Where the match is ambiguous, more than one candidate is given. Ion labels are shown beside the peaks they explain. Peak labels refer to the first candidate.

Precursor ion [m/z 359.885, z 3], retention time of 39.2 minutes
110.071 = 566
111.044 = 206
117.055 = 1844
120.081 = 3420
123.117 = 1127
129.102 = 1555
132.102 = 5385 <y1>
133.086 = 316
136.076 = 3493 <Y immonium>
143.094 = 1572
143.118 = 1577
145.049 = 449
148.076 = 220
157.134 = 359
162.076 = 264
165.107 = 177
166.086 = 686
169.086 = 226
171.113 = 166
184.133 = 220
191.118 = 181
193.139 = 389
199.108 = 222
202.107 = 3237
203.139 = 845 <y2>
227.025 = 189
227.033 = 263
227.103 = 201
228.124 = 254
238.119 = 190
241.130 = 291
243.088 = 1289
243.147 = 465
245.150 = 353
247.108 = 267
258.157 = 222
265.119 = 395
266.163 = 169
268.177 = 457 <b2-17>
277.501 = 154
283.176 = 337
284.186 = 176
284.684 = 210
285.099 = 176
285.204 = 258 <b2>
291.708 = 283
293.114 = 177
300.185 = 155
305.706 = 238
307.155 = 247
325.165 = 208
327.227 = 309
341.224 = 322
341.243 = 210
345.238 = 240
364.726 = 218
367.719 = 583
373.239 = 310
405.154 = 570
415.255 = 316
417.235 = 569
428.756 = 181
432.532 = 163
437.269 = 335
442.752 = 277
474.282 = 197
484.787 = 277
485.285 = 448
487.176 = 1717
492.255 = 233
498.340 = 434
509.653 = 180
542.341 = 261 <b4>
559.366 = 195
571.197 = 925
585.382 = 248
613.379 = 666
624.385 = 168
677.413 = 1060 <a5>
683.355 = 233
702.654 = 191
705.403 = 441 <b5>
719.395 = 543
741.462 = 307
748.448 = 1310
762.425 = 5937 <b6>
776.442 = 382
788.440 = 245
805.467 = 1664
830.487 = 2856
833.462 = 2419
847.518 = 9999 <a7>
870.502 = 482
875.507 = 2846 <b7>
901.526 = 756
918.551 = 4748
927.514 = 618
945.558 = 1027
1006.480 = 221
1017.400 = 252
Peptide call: KRKEYGIAL
Certainty: confident
Other contenders: none found
Modified residues: none
Chemical formula: C49H84N14O13
From protein: NEDD8 ultimate buster 1 (NUB1, Q9Y5A7)
Residues: 248-256
Taxon: Homo sapiens

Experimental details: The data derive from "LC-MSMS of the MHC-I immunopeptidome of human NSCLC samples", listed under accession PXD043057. The sample was obtained from Homo sapiens. Sample conditions: material: lung tumor tissue; clinical group: non-small cell lung carcinoma; extract: MHC class I immunoprecipitation (W6/32), eluted peptides. No protease digestion was performed before the peptides were measured. The instrument was orbitrap.